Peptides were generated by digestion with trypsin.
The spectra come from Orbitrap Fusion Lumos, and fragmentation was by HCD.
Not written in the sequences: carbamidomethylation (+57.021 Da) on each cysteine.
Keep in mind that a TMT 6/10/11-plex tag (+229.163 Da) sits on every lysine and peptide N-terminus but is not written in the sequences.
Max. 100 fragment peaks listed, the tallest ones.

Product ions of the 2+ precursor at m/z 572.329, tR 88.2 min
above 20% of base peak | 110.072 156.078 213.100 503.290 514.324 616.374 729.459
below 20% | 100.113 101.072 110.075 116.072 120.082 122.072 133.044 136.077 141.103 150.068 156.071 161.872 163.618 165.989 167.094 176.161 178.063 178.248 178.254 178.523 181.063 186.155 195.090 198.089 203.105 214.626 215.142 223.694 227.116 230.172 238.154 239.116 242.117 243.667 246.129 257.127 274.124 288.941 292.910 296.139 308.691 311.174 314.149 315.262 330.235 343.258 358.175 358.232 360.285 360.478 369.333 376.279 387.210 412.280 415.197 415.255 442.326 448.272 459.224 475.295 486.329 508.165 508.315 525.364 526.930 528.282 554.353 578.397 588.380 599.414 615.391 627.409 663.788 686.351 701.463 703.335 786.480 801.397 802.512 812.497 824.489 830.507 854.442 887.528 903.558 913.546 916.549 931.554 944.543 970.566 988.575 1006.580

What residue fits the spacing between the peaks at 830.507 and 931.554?
Subtraction gives 101.047, which matches the residue mass of threonine (T) (101.048).

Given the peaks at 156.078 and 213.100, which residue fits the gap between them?
The peaks are 57.022 apart, matching glycine (G) with residue mass 57.021.

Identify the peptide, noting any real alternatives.
LCILTTGH
Certainty: near certain, 99%

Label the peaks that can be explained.
H immonium = 110.07 | C(cam) immonium = 133.04 | y1 = 156.08 | y2-H2O = 195.09 | internal TT = 203.11 | y2 = 213.10 | internal LT = 215.14 | tag ion = 230.17 | internal CI-CO = 246.13 | internal CI = 274.12 | y3-H2O = 296.14 | y3 = 314.15 | a1 = 315.26 | b1 = 343.26 | internal CIL = 387.21 | y4 = 415.20 | a2 = 475.30 | b2 = 503.29 | y5 = 528.28 | a3 = 588.38 | b3 = 616.37 | a4 = 701.46 | b4 = 729.46 | y7 = 801.40 | a5 = 802.51 | b5-H2O = 812.50 | b5 = 830.51 | a6 = 903.56 | b6-H2O = 913.55 | b6 = 931.55 | b7-H2O = 970.57 | b7 = 988.58

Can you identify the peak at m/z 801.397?
m/z 801.397 is identified as y7, representing the last 7 residues (CILTTGH), charge 1+.